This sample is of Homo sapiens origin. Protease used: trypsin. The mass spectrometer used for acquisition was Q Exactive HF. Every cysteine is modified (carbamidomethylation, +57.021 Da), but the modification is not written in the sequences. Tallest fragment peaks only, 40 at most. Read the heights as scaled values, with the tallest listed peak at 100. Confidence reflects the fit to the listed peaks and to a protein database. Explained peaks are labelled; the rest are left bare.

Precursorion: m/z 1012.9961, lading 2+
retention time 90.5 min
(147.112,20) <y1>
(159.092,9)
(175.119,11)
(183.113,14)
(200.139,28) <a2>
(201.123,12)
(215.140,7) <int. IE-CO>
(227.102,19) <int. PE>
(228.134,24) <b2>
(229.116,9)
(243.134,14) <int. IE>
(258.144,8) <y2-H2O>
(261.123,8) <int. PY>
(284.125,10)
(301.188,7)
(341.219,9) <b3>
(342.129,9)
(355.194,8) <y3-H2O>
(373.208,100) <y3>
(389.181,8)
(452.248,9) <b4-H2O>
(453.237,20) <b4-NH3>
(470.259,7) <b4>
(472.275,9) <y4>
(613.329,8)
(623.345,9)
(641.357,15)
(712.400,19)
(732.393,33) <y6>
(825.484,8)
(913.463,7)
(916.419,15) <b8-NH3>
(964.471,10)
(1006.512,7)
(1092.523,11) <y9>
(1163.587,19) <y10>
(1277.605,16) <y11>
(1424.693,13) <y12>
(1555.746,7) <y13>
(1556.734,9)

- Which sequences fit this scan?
  QVIEMFNASCLPYVPEK
Confidence in the match: 0.99

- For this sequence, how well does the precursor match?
  Calculation gives m/z 1012.9946, hence an error of +1.4 ppm.